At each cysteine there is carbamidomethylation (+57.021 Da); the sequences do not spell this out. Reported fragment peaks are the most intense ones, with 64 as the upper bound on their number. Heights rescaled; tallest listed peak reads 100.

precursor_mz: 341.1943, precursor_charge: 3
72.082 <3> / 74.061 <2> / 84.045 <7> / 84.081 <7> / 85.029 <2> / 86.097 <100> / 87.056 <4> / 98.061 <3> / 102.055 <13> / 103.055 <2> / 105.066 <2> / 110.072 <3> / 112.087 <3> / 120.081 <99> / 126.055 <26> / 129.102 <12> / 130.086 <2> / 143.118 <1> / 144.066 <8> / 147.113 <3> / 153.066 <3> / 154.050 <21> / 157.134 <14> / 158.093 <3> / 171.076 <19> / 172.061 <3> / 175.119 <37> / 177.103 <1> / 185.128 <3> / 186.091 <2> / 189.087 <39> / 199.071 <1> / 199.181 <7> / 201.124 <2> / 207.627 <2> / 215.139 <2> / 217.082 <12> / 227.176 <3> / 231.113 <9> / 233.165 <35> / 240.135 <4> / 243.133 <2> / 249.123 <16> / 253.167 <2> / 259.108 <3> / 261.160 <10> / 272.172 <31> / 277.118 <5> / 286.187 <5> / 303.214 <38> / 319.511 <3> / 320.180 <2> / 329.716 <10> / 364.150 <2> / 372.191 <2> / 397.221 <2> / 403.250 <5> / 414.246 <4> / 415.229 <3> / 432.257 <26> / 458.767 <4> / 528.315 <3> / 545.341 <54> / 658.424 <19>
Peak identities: 147.113 = y1, 74.061 = y1^2, 303.214 = y2, 432.257 = y3, 545.341 = y4, 658.424 = y5, 329.716 = y5^2, 403.250 = y6^2, 217.082 = b2, 364.150 = b3, 129.102 = y1-H2O, 130.086 = y1-NH3, 286.187 = y2-NH3, 414.246 = y3-H2O, 415.229 = y3-NH3, 207.627 = y3-H2O^2, 528.315 = y4-NH3, 458.767 = y7-H2O^2, 199.071 = b2-H2O, 189.087 = a2, 199.181 = int. IL-CO, 215.139 = int. LE-CO, 227.176 = int. IL, 233.165 = int. FI-CO, 243.133 = int. LE, 249.123 = int. EF-CO, 259.108 = int. EF-H2O, 261.160 = int. FI, 277.118 = int. EF, 84.045 = Imm-E-H2O, 84.081 = Imm-K-NH3, 86.097 = Imm-L/I, 102.055 = Imm-E, 112.087 = Imm-R-NH3, 120.081 = Imm-F
Putative peptide: SEFILERK
Confidence: toss-up, 50%
Lower-ranked matches: SEFIELRK [long shot, 25%]; anything else [long shot, 25%]
Measured neutral mass: 1020.561 Da

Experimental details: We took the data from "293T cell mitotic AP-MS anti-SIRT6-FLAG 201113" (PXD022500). Species of origin: Homo sapiens. Experimental condition: strain: HEK293T; material: cells; treatment: paclitaxel (mitotic arrest); time: mitosis; medium: DMEM with 10% fetal bovine serum; extract: anti-FLAG immunoprecipitation, in-gel digest. Digestion enzyme: trypsin. The peptide ions were fragmented by HCD; the mass spectrometer was Q Exactive HF.